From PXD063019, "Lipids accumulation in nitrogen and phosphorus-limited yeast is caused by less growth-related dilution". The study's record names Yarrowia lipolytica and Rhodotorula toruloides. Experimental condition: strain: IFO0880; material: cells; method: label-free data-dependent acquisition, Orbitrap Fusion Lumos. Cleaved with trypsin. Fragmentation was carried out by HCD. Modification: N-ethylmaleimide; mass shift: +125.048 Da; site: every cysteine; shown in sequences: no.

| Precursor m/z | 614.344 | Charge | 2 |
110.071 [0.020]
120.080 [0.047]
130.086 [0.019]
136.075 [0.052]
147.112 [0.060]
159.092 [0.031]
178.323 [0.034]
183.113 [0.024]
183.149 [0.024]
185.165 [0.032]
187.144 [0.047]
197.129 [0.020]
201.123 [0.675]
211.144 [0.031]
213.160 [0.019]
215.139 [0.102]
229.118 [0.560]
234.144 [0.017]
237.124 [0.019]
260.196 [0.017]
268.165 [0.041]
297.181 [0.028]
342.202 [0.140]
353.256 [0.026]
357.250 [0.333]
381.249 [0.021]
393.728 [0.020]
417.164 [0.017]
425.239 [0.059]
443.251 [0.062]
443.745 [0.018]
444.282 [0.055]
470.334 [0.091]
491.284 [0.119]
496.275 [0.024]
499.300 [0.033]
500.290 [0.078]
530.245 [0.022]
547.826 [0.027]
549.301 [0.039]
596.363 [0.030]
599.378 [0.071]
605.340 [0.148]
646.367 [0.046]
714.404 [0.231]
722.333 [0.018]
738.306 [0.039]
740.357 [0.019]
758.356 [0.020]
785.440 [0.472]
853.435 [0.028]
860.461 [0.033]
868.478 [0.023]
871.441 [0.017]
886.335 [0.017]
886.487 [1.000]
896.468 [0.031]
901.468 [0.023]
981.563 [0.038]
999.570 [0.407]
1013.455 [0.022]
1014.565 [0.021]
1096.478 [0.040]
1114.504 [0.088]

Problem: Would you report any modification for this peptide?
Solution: The answer is no.

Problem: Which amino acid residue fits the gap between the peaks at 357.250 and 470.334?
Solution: A difference of 113.084 is observed; it matches leucine or isoleucine (L/I), residue mass 113.084.

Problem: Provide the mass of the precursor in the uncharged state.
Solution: Mass (neutral) 1226.673 Da, computed as (m/z − 1.00728) × 2.

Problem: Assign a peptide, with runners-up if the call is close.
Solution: DLLTADELPIK
Match confidence: near certain

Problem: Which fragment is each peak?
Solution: y8 at 886.487 | a2 at 201.123 | b2 at 229.118 | y7 at 785.440 | y9 at 999.570 | y3 at 357.250 | y6 at 714.404 | precursor-H2O²⁺ at 605.340 | b3 at 342.202 | y9-H2O²⁺ at 491.284 | int(LT) at 215.139 | y4 at 470.334 | y9²⁺ at 500.290 | y5 at 599.378 | b4 at 443.251 | y1 at 147.112 | b4-H2O at 425.239 | int(LT-CO) at 187.144 | y9-H2O at 981.563 | int(LP) at 211.144 | b8-H2O at 853.435 | y10-H2O²⁺ at 547.826 | int(LP-CO) at 183.149 | b5-H2O at 496.275 | y8-H2O at 868.478 | b7 at 758.356 | int(LT-H2O) at 197.129 | y1-NH3 at 130.086 | y8²⁺ at 443.745 | y2 at 260.196 | b8 at 871.441 | int(TADE) at 417.164

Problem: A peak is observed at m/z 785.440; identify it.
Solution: Identity of m/z 785.440: y7 - the last 7 residues (ADELPIK), charge 1+.

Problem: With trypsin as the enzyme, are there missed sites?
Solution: Missed cleavages: none.